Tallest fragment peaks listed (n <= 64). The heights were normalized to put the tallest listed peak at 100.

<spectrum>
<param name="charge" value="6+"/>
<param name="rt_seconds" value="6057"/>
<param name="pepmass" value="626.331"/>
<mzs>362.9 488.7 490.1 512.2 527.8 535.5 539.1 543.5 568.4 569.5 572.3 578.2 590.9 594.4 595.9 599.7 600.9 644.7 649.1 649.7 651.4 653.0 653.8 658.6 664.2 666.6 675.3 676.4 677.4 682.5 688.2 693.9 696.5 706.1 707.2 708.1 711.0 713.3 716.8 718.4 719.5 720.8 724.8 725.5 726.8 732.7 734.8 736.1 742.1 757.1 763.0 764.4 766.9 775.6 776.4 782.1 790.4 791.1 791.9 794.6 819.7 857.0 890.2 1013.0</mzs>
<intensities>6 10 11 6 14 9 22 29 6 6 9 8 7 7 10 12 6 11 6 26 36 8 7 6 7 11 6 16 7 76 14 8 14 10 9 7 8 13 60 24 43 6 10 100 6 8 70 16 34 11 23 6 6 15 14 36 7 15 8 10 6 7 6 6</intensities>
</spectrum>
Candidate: DEKKFNPFMC[Carbamidomethyl]LGLESVQKAVGSSDPITVMKKLR (confidence 99%)
Chemical formula: C165H274N44O49S3
Matched intensity: 48%
Backbone bonds with an ion: 11 of 32
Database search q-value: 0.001
From protein: Probable hydroxyacylglutathione hydrolase glo2 (glo2, Q9UT36)
Protein positions: 218-250
Species: Schizosaccharomyces pombe
Order not fixed by the main ion series: D1-M9, C10-L11, S15-K18, G21-S22, S23-D24, P25-V28, M29-R33
Identified fragments: 725.5: y20^3 or b12-H2O^2, 682.5: y19^3, 734.8: b12^2, 716.8: y13^2, 782.1: y22^3, 742.1: b19^3, 543.5: y9^2, 718.4: b18^3, 763.0: y21^3, 791.1: b13^2, 644.7: y11^2, 706.1: b11^2, 569.5: b9^2, 675.3: y5

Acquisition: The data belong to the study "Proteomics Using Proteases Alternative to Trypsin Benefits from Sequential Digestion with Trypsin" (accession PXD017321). Sample origin: Schizosaccharomyces pombe OY26. Experimental condition: strain: oy26; material: whole cell lysate; extract: in-gel digest with AspN. The enzyme used for digestion was Asp-N. Which instrument and fragmentation? LTQ Orbitrap Elite and CID. The fragment scans are low resolution (about ±0.5 m/z).